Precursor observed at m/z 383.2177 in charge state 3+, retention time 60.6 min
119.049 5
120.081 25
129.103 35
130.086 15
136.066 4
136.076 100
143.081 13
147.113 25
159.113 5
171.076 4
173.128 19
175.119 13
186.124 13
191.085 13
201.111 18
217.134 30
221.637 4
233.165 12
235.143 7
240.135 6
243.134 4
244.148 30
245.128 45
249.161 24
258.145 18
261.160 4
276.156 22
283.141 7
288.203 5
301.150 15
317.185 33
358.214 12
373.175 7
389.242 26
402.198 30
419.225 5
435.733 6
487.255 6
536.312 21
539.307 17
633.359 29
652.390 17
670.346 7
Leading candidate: GKDTIPFLEK
Confidence: 99%
Runners-up: n/a
Elemental formula: C53H86N12O16; Backbone bonds with an ion: 8 of 9; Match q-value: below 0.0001; Source protein: Aminomethyltransferase (LOC101249137, A0A3Q7F579); Location: 93-102; Neutral mass: 1146.631 Da; Stretches of unproven order: G1-K2
Ions assigned:
| m/z | ion |
|---|---|
| 147.113 | y(1) +K |
| 276.156 | y(2) +E |
| 389.242 | y(3) +L |
| 536.312 | y(4) +F |
| 633.359 | y(5) +P |
| 317.185 | y(5)²⁺ |
| 186.124 | b(2) +GK |
| 301.150 | b(3) +D |
| 402.198 | b(4) +T |
| 258.145 | b(5)²⁺ +I |
| 129.103 | y(1)-H2O |
| 130.086 | y(1)-NH3 |
| 283.141 | b(3)-H2O |
| 358.214 | internal IPF |
| 487.255 | internal PFLE |
| 120.081 | imm(F) |

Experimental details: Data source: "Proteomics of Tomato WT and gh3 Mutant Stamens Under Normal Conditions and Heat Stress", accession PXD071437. In terms of species, the sample is from Solanum lycopersicum. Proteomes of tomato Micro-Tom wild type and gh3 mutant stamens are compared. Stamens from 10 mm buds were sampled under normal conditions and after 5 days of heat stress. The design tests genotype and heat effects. Recorded for this sample: strain: Micro-Tom; material: stamens from 10 mm floral buds. The peptides come from proteins digested with trypsin. The instrument was Q Exactive.